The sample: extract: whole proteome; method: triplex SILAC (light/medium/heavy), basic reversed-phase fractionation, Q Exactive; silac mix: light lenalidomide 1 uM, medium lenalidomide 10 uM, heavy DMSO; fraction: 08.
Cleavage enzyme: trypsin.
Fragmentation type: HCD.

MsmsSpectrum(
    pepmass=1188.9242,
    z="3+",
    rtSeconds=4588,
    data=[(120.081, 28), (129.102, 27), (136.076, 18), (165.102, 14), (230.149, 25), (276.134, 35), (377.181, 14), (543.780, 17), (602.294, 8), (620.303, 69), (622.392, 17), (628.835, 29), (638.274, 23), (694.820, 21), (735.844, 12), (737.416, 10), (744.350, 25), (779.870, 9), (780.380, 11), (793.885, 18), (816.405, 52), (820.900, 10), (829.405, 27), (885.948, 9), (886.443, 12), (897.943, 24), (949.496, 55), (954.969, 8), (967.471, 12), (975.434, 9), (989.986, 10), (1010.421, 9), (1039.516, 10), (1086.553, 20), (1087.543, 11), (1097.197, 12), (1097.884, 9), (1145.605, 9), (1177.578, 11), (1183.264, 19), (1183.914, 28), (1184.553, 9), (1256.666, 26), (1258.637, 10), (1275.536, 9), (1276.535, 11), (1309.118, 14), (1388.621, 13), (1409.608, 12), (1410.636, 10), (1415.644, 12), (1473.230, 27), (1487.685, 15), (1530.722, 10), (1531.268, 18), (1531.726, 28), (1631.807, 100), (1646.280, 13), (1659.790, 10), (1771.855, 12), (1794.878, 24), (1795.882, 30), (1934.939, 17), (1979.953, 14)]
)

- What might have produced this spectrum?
  FQTKDPEEQGDIVVALYPYDGIHPDDLSFKK (prob. 0.99)

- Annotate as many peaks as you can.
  {"1631.807": "y14", "620.303": "b5", "949.496": "y8", "816.405": "y14 2+", "276.134": "b2", "1795.882": "y15 iso1", "628.835": "y11 2+", "120.081": "imm F", "1473.230": "y26 2+", "829.405": "b15 2+", "129.102": "y1-H2O", "1256.666": "y11", "744.350": "b13 2+", "230.149": "TK internal", "897.943": "y15 2+", "1794.878": "y15", "638.274": "b11 2+", "694.820": "b12 2+", "1086.553": "y9", "793.885": "b14 2+", "136.076": "imm Y", "543.780": "y9 2+", "622.392": "y5", "1487.685": "b13", "377.181": "b3", "1388.621": "b12", "735.844": "b13-NH3 2+", "886.443": "b16 2+ iso1", "967.471": "b17 2+", "1276.535": "b11 iso1", "737.416": "y6", "820.900": "b15-NH3 2+", "1530.722": "y27 2+", "989.986": "y17 2+", "1039.516": "y18 2+", "885.948": "b16 2+", "1145.605": "y20 2+", "1275.536": "b11", "975.434": "b8", "602.294": "b5-H2O"}